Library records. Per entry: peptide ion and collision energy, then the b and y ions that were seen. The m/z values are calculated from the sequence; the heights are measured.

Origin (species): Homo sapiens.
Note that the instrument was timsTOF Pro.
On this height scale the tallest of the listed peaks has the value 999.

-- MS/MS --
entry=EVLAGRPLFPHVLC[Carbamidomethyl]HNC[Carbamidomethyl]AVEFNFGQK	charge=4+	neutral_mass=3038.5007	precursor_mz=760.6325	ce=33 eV
229.118|872 <b2>
240.134|619 <y4(2+)>
297.156|324 <y5(2+)>
332.193|985 <y3>
342.202|746 <b3>
418.753|788 <b8(2+)>
479.261|520 <y4>
484.745|281 <y8(2+)>
540.814|746 <b10(2+)>
593.304|788 <y5>
609.343|929 <b11(2+)>
626.362|732 <b6>
657.301|633 <y11(2+)>
658.877|915 <b12(2+)>
725.830|788 <y12(2+)>
740.373|450 <y6>
805.846|450 <y13(2+)>
836.499|127 <b8>
862.388|872 <y14(2+)>
863.964|676 <b15(2+)>
869.415|929 <y7>
911.922|915 <y15(2+)>
920.986|999 <b16(2+)>
968.484|506 <y8>
980.451|943 <y16(2+)>
983.567|605 <b9>
1028.978|492 <y17(2+)>
1036.520|929 <b18(2+)>
1039.521|689 <y9>
1086.054|450 <b19(2+)>
1102.512|535 <y18(2+)>
1199.551|310 <y10>
1207.580|661 <y20(2+)>
1313.594|506 <y11>
1610.684|464 <y13>

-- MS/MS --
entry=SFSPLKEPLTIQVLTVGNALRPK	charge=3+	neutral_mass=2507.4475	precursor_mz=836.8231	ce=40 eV
322.140|999 <b3>
532.277|661 <b5>
534.830|594 <y10(2+)>
584.364|607 <y11(2+)>
648.393|702 <y12(2+)>
671.374|770 <b12(2+)>
698.431|135 <y6>
720.909|675 <b13(2+)>
755.452|702 <y7>
755.459|702 <y14(2+)>
789.414|338 <b7>
854.521|729 <y8>
955.568|432 <y9>
989.096|135 <y18(2+)>
999.551|175 <b9>
1068.652|351 <y10>
1094.165|540 <y20(2+)>
1100.599|270 <b10>
1133.152|716 <b21(2+)>
1167.721|554 <y11>
1341.741|378 <b12>

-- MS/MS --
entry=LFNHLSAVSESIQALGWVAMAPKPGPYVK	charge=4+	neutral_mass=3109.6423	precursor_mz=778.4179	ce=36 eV
246.181|65 <y2>
375.203|65 <b3>
443.263|253 <y8(2+)>
478.782|253 <y9(2+)>
485.261|253 <b9(2+)>
506.297|389 <y4>
512.262|58 <b4>
544.302|331 <y10(2+)>
549.783|272 <b10(2+)>
579.821|331 <y11(2+)>
593.299|441 <b11(2+)>
625.346|415 <b5>
629.355|324 <y12(2+)>
660.372|999 <y6>
712.378|850 <b6>
713.870|714 <b13(2+)>
722.394|428 <y13(2+)>
749.388|253 <b14(2+)>
750.905|435 <y14(2+)>
783.415|532 <b7>
788.466|117 <y7>
807.447|726 <y15(2+)>
834.441|246 <b16(2+)>
842.966|409 <y16(2+)>
882.483|409 <b8>
885.519|714 <y8>
906.995|448 <y17(2+)>
956.556|123 <y9>
963.537|337 <y18(2+)>
969.515|65 <b9>
1012.534|376 <b19(2+)>
1071.574|65 <y20(2+)>
1087.597|428 <y10>
1098.558|169 <b10>
1115.090|363 <y21(2+)>
1158.634|279 <y11>
1164.625|65 <y22(2+)>
1185.590|376 <b11>
1257.702|318 <y12>
1298.674|65 <b12>

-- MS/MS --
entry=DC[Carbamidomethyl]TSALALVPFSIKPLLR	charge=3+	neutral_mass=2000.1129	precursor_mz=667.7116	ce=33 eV
413.779|782 <y7(2+)>
464.145|302 <b4>
487.313|245 <y8(2+)>
498.340|575 <y4>
535.840|999 <y9(2+)>
585.374|330 <y10(2+)>
626.435|358 <y5>
641.916|339 <y11(2+)>
648.266|424 <b6>
677.434|490 <y12(2+)>
719.303|85 <b7>
733.977|669 <y13(2+)>
813.011|519 <y15(2+)>
826.551|528 <y7>
973.619|254 <y8>
1070.672|434 <y9>
1169.740|368 <y10>

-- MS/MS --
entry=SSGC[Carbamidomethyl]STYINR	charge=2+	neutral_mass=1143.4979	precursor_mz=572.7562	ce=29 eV
402.246|375 <y3>
565.309|736 <y4>
666.357|125 <y5>
753.389|611 <y6>
913.420|999 <y7>
970.441|694 <y8>
1057.473|125 <y9>

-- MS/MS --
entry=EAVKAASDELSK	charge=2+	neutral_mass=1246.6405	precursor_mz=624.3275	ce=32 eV
201.087|792 <b2>
234.145|310 <y2>
300.155|913 <b3>
347.229|827 <y3>
476.271|896 <y4>
499.287|861 <b5>
570.325|413 <b6>
657.357|172 <b7>
678.330|999 <y6>
749.368|448 <y7>
772.384|413 <b8>
820.405|810 <y8>
901.426|344 <b9>
948.500|982 <y9>
1047.568|844 <y10>
1118.605|775 <y11>

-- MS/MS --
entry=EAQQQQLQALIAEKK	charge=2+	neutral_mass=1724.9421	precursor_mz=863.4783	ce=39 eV
201.087|999 <b2>
588.372|452 <y5>
701.456|143 <y6>
772.493|155 <y7>
954.464|143 <b8>
1025.501|666 <b9>
1138.585|773 <b10>
1579.844|107 <b14>

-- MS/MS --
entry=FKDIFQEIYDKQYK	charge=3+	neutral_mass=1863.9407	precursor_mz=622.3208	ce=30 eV
391.198|493 <b3>
438.235|407 <y3>
511.271|691 <b8(2+)>
543.777|900 <y8(2+)>
566.330|321 <y4>
651.350|111 <b5>
681.340|604 <y10(2+)>
681.357|999 <y5>
737.882|333 <y11(2+)>
779.409|629 <b6>
795.396|728 <y12(2+)>
844.420|715 <y6>
859.925|432 <b13(2+)>
908.451|925 <b7>
957.504|444 <y7>
1021.535|123 <b8>
1086.547|542 <y8>
1214.605|123 <y9>
1361.674|469 <y10>

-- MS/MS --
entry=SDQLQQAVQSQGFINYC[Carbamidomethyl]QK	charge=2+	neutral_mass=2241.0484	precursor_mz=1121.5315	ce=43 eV
331.125|999 <b3>
435.202|100 <y3>
444.209|322 <b4>
572.267|733 <b5>
598.265|377 <y4>
700.326|100 <b6>
712.308|788 <y5>
771.363|444 <b7>
825.392|477 <y6>
870.432|433 <b8>
972.461|222 <y7>
998.490|233 <b9>
1029.482|233 <y8>
1085.522|111 <b10>
1157.541|278 <y9>
1244.573|255 <y10>
1270.602|389 <b12>
1372.631|100 <y11>
1417.671|244 <b13>
1471.700|266 <y12>
1530.755|255 <b14>
1644.798|599 <b15>

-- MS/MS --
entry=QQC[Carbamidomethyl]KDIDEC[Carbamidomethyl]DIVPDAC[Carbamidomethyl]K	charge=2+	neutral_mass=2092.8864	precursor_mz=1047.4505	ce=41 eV
378.181|103 <y3>
493.208|276 <y4>
590.260|218 <y5>
802.413|103 <y7>
888.388|999 <b7>
917.440|632 <y8>
1206.513|471 <y10>

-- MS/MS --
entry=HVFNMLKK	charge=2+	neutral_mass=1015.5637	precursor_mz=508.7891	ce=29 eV
275.208|411 <y2>
384.203|84 <b3>
388.292|411 <y3>
498.246|420 <b4>
519.332|215 <y4>
629.286|373 <b5>
742.370|504 <b6>
780.444|765 <y6>
870.465|308 <b7>
879.512|999 <y7>

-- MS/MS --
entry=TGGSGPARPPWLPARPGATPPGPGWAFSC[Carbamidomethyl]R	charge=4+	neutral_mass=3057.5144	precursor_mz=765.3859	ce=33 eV
490.724|521 <y8(2+)>
532.767|999 <b11(2+)>
567.761|191 <y10(2+)>
569.250|276 <y4>
616.287|308 <y11(2+)>
640.287|191 <y5>
666.811|287 <y12(2+)>
751.405|425 <b15(2+)>
826.366|393 <y6>
828.442|500 <b17(2+)>
863.960|287 <b18(2+)>
883.388|213 <y7>
914.484|510 <b19(2+)>
941.462|414 <y18(2+)>
963.011|106 <b20(2+)>
980.441|521 <y8>
998.005|457 <y19(2+)>
1037.462|223 <y9>
1040.048|276 <b22(2+)>
1117.085|351 <b24(2+)>
1134.515|96 <y10>
1177.611|96 <b12>

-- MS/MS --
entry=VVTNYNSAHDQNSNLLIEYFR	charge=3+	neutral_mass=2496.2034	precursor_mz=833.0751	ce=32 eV
199.144|308 <b2>
300.192|280 <b3>
414.235|119 <b4>
420.734|399 <y6(2+)>
477.276|234 <y7(2+)>
485.251|107 <y3>
534.298|148 <y8(2+)>
577.298|370 <b5>
614.293|629 <y4>
615.281|469 <b11(2+)>
634.835|78 <y10(2+)>
672.302|169 <b12(2+)>
691.341|74 <b6>
715.818|263 <b13(2+)>
727.377|510 <y5>
756.378|41 <y12(2+)>
772.840|226 <b14(2+)>
778.373|173 <b7>
824.908|107 <y13(2+)>
829.382|95 <b15(2+)>
840.461|366 <y6>
885.924|152 <b16(2+)>
903.942|189 <y15(2+)>
942.466|230 <b17(2+)>
953.545|90 <y7>
960.964|362 <y16(2+)>
986.469|127 <b9>
1042.495|329 <y17(2+)>
1067.588|210 <y8>
1088.519|173 <b19(2+)>
1099.517|448 <y18(2+)>
1101.496|49 <b10>
1150.041|999 <y19(2+)>
1154.620|280 <y9>
1162.053|234 <b20(2+)>
1199.575|119 <y20(2+)>
1229.555|173 <b11>
1268.663|95 <y10>
1430.630|201 <b13>
1511.749|177 <y12>

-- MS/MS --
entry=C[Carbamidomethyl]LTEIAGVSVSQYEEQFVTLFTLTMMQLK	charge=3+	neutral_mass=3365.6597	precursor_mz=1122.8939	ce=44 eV
274.122|140 <b2>
375.170|702 <b3>
504.212|375 <b4>
617.296|671 <b5>
650.336|640 <y5>
688.333|531 <b6>
751.384|999 <y6>
844.423|687 <b8>
864.468|328 <y7>
931.455|609 <b9>
965.516|343 <y8>
1030.524|921 <b10>
1112.584|702 <y9>
1245.614|140 <b12>
1326.716|281 <y11>
1572.853|140 <y13>